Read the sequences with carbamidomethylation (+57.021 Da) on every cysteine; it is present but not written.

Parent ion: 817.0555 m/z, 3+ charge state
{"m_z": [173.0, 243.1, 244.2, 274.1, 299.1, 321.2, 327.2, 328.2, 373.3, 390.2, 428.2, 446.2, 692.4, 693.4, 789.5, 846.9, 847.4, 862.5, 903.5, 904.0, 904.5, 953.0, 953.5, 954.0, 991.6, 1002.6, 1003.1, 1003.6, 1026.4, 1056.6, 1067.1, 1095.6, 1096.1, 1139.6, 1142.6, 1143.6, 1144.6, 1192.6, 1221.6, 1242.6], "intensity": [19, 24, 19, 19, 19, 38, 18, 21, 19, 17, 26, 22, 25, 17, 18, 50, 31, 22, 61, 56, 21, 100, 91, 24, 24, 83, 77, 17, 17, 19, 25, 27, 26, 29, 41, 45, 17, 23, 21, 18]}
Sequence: GDSGEVVIDLDKDDEGIEEISSK - 99%
Modifications: none | Calculated mass: 2448.1391 Da | Bond coverage: 13 of 22 | From protein: DNA polymerase sliding clamp (pcn, A9A2X4) | Protein positions: 168-190 | Protein's organism: Nitrosopumilus maritimus | Neutral mass: 2448.145 Da | Residues the ladder does not order: G1-D2, L10-K12, G16-I17, E18-I20, S21-K23
Annotated peaks:
321.2,y_3
692.4,y_6
862.5,y_8
991.6,y_9
1221.6,y_11
789.5,y_14^2
846.9,y_15^2
903.5,y_16^2
953.0,y_17^2
1002.6,y_18^2
1067.1,y_19^2
1095.6,y_20^2
173.0,b_2
446.2,b_5
243.1,b_3-17
299.1,b_4-18
428.2,b_5-18

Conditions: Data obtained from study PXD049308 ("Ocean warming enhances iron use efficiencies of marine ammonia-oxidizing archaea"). This sample is of Nitrosopumilus maritimus SCM1 origin. Sample conditions: strain: SCM1; material: whole cells; medium: trace metal clean medium with 1 mM ammonia. Cleaved with trypsin. Instrument of acquisition: Orbitrap Fusion. Expect fragment mass errors of up to 0.5 m/z.